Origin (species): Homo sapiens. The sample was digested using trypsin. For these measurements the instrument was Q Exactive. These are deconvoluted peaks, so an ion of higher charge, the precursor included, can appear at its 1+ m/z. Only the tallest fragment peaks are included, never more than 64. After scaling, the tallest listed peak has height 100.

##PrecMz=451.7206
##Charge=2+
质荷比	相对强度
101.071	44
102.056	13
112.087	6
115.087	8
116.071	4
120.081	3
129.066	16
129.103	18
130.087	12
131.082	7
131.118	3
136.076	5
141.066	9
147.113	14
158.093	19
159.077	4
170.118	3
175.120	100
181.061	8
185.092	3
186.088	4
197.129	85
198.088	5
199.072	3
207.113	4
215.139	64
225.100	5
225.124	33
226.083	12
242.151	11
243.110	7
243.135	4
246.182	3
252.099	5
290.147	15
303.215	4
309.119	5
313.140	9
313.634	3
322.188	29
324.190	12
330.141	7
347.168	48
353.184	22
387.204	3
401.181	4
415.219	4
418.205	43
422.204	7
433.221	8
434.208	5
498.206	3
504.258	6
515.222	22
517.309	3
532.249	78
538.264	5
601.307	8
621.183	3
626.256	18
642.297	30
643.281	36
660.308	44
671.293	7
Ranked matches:
1) ELQNAGDR: 0.99
Chemical formula: C35H59N13O15; Calculated mass: 901.4254 Da; Precursor mass error: +1.4 ppm; Bond coverage: 7 of 7; Residues the ladder does not order: none
Matched peaks: 101.07 imm. Q | 102.06 a1 | 112.09 imm. R-NH3 | 129.07 int. AG | 158.09 y1-NH3 | 175.12 y1 | 186.09 int. NA | 215.14 a2 | 225.12 b2-H2O | 242.15 int. LQ | 243.11 int. QN | 243.14 b2 | 290.15 y2 | 330.14 y3-NH3 | 347.17 y3 | 353.18 b3-H2O | 387.20 y7 2+ | 401.18 y4-NH3 | 418.21 y4 | 515.22 y5-NH3 | 532.25 y5 | 538.26 b5-H2O | 642.30 y6-H2O | 643.28 y6-NH3 | 660.31 y6